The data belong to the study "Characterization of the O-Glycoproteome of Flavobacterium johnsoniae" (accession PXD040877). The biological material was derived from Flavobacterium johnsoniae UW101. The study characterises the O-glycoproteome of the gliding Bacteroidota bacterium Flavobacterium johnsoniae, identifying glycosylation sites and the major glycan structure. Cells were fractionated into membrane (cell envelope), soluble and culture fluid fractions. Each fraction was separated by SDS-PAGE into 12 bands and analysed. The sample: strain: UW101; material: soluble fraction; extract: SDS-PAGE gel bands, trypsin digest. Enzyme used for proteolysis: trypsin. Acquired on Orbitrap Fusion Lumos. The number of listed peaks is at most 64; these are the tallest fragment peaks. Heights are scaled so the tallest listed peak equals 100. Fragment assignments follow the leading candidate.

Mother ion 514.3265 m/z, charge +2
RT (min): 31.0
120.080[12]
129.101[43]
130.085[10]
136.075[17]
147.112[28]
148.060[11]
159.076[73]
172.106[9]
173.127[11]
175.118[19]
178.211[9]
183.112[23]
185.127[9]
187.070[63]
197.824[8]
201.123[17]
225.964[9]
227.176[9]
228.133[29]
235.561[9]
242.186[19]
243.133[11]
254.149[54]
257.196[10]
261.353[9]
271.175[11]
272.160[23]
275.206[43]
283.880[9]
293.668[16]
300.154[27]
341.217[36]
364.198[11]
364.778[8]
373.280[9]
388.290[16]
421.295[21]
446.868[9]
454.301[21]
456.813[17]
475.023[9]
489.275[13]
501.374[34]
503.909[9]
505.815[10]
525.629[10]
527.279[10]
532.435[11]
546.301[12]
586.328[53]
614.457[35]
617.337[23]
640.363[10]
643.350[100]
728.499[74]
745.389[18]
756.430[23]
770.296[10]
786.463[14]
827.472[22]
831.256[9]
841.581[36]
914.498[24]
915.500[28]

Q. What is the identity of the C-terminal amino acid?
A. K, that is, lysine.

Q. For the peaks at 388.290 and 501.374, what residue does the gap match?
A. Gap: 113.084 | Match: leucine or isoleucine (L/I) | Residue mass: 113.084

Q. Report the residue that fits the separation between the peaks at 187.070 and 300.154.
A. The gap comes to 113.084. The residue that fits is leucine or isoleucine (L/I), residue mass 113.084.

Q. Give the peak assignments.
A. 147.112: y1 +K, 275.206: y2 +K, 388.290: y3 +I, 501.374: y4 +L, 614.457: y5 +I, 728.499: y6 +N, 841.581: y7 +L, 421.295: y7++, 456.813: y8++ +A, 187.070: b2 +DA, 300.154: b3 +L, 527.279: b5 +NI, 640.363: b6 +L, 129.101: y1-H2O, 130.085: y1-NH3, 257.196: y2-H2O, 159.076: a2, 272.160: a3, 505.815: p-NH3++, 341.217: internal LNI, 454.301: internal LNIL

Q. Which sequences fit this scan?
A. DALNILIKK [0.99]

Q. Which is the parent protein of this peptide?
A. Hemolysin, contains CBS domains (Fjoh_1414, A5FK17), residues 288 to 296.

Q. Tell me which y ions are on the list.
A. y1, y2, y3, y4, y5, y6, y7 and y8.